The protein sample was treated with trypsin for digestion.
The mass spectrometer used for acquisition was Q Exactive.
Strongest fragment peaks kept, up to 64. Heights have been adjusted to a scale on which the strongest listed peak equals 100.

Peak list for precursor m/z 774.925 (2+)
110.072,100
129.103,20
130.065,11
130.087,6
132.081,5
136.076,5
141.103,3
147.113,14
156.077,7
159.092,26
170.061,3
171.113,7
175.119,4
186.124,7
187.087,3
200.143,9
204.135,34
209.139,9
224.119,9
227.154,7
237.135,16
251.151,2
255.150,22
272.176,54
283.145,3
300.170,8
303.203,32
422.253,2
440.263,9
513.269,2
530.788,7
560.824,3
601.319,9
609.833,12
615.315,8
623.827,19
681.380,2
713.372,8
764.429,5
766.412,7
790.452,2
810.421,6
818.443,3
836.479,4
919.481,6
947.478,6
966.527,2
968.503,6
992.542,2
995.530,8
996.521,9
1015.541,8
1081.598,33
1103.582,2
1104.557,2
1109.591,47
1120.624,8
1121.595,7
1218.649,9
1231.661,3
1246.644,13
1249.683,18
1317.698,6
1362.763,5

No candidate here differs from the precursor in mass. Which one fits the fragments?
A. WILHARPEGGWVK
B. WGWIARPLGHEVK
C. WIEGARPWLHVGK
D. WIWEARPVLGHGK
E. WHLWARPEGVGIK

WIEGARPWLHVGK, labeled C. Matched fragment ions of the b and y series: 5 for A, 2 for B, 15 for C, 5 for D and 2 for E.

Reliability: 99%
Fragment matches:
147.113: y1 +K
204.135: y2 +G
303.203: y3 +V
440.263: y4 +H
836.479: y7 +PWL
1120.624: y10 +GAR
560.824: y10 2+
1249.683: y11 +E
1362.763: y12 +I
300.170: b2 +WI
713.372: b6
810.421: b7 +P
1109.591: b9 +WL
1246.644: b10 +H
623.827: b10 2+
129.103: y1-H2O
130.087: y1-NH3
186.124: y2-H2O
422.253: y4-H2O
1231.661: y11-H2O
615.315: b10-NH3 2+
272.176: a2
1081.598: a9
1218.649: a10
766.412: parent-NH3 2+
209.139: HV-CO internal
237.135: HV internal
251.151: LH internal
110.072: Imm-H
159.092: Imm-W